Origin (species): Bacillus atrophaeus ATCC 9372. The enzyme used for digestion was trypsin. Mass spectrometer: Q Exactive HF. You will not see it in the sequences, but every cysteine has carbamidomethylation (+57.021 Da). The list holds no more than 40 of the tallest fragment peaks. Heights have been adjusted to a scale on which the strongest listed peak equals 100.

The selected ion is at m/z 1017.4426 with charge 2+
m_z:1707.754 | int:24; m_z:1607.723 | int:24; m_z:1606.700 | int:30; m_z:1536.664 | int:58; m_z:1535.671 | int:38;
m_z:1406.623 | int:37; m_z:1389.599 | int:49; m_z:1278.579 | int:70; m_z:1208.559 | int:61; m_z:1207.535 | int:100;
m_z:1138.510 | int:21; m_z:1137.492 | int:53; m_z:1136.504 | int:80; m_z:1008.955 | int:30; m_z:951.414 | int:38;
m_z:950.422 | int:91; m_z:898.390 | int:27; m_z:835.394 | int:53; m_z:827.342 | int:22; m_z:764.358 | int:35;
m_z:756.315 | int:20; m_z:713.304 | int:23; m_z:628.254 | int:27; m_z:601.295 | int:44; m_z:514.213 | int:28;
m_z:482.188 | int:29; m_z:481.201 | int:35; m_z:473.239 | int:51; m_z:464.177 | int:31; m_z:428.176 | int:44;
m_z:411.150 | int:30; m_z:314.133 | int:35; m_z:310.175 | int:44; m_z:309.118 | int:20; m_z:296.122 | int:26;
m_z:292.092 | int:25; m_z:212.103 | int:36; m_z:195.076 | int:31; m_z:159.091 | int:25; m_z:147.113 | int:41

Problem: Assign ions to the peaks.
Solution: y1 +K 147.113; y2 +Y 310.175; y3 +Y 473.239; y4 +Q 601.295; y5 +Y 764.358; y6 +A 835.394; y7 +D 950.422; y8 +W 1136.504; y9 +A 1207.535; y10 +A 1278.579; y11 +Q 1406.623; y12 +E 1535.671; y13 +A 1606.700; y14 +T 1707.754; b2 +NP 212.103; b4 +DT 428.176; b6 +AE 628.254; b7 +Q 756.315; b8 +A 827.342; b9 +A 898.390; y11-17 1389.599; y16-18(2+) 951.414; b2-17 195.076; b3-18 309.118; b4-17 411.150; b5-18 481.201; b5-17 482.188; int(PDT-18) 296.122; int(PDT) 314.133; int(PDTAE) 514.213; imm(W) 159.091; y12 13C 1536.664

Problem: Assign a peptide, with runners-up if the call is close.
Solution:
  NPDTAEQAAWDAYQYYK (90%)

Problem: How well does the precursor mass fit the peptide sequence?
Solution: Theoretical m/z 1017.4474; mass error -4.7 ppm.

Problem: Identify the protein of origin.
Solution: YncI copper-binding domain-containing protein (BATR1942_20680, A0ABM5M4G1), residues 114 to 130.

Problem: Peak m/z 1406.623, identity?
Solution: m/z 1406.623 represents y11, namely the last 11 residues (QAAWDAYQYYK), charge 1+.

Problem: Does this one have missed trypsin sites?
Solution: No.